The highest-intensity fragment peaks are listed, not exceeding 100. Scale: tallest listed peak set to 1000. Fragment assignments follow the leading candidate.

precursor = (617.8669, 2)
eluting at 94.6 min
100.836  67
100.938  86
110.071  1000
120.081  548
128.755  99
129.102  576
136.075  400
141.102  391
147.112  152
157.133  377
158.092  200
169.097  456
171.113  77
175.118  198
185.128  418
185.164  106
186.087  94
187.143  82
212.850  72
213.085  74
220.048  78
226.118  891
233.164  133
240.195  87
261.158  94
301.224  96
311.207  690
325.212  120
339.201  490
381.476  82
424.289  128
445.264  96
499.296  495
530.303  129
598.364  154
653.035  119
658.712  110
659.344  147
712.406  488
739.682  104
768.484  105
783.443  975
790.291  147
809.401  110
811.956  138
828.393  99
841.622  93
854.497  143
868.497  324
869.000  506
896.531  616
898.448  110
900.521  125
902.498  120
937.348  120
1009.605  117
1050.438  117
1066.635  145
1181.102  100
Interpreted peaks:
y1: 175.118
y4: 499.296
y5: 598.364
y6: 712.406
y7: 783.443
y8: 896.531
y9: 1009.605
y10: 1066.635
b2: 169.097
b3: 226.118
b4: 339.201
y1-17: 158.092
a2: 141.102
a4: 311.207
Proposed sequence: PAGLLANVPNLR [confident]
PTMs: none | Formula: C55H95N17O15 | Precursor mass error: -0.1 ppm | Intensity explained: 44% | Bonds covered: 8 of 11 | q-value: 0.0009 | From protein: Leucine rich alpha-2-glycoprotein 1 (LRG1, A0A9L0T558) | Residues: 275-286 | Species: Equus caballus | Peptide ends: one end was not made by the enzyme | Residues the ladder does not order: P1-A2, P9-L11

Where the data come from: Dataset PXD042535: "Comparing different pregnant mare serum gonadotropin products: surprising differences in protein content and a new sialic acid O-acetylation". This sample is of Equus caballus origin. The study compares the protein composition and the site-specific N-glycosylation of four commercial pregnant mare serum gonadotropin (equine chorionic gonadotropin) products by proteomics. Each product is one run, analysed for protein identification and glycopeptides. Conditions of this sample: material: pregnant mare serum gonadotropin product; product: company D. Digestion was done with trypsin. The measurements were made on Q Exactive.